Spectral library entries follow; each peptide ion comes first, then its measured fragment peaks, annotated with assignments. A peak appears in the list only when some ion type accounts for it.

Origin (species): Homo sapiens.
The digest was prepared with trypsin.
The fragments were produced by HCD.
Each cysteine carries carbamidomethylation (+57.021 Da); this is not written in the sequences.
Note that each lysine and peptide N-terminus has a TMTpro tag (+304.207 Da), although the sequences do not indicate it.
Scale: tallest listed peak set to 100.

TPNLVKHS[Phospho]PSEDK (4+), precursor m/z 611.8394
305.213/74%[tag ion]  378.266/11%[a1]  406.261/64%[b1]  440.240/11%[y5²⁺]
451.319/100%[y1]  474.750/10%[y6-H3PO4²⁺]  522.627/10%[b8³⁺]  543.280/12%[y7-H3PO4²⁺]
566.346/26%[y2]  587.344/87%[prec-H3PO4⁴⁺]  587.593/77%[prec-H3PO4⁴⁺ M+1]  592.268/11%[y7²⁺]
617.356/63%[b3]  631.409/52%[b6²⁺]  695.388/20%[y3]  699.938/14%[b7²⁺]
702.446/11%[a4]  730.447/34%[b4]  734.448/12%[b8-H3PO4²⁺]  759.431/11%[y8-H3PO4²⁺]
782.417/20%[y4]  829.510/19%[b5]  879.472/56%[y5]  948.492/18%[y6-H3PO4]
Conf.: firm, 99%

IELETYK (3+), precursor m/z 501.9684
136.075/94%[immonium Y]  305.213/25%[tag ion]  307.694/4%[y2²⁺]  390.302/10%[a1]
418.297/37%[b1]  451.318/100%[y1]  519.346/9%[a2]  547.339/98%[b2]
614.381/40%[y2]  632.427/11%[a3]  660.423/58%[b3]  697.418/38%[y3-H2O]
715.429/18%[y3]  789.465/39%[b4]  826.459/8%[y4-H2O]  872.503/10%[b5-H2O]
890.512/10%[b5]
Conf.: firm, 99%

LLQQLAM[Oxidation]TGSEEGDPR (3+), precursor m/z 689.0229
158.092/3%[y1-NH3]  175.118/19%[y1]  214.155/2%[internal-LQ-CO]  217.081/2%[internal-SE]
242.149/2%[internal-LQ]  254.161/3%[y2-H2O]  255.145/7%[y2-NH3]  257.124/2%[internal-QQ]
272.171/100%[y2]  305.213/8%[tag ion]  390.302/6%[a1]  418.297/31%[b1]
444.219/2%[y4]  531.381/33%[b2]  573.261/2%[y5]  631.445/3%[a3]
659.439/25%[b3]  759.502/3%[a4]  787.497/32%[b4]  789.334/2%[y7]
846.356/9%[y8]  900.581/9%[b5]  947.402/8%[y9]  971.617/7%[b6]
1030.439/4%[y10-CH4SO]  1094.437/4%[y10]  1101.475/5%[y11-CH4SO]  1165.474/3%[y11]
Conf.: firm, 99%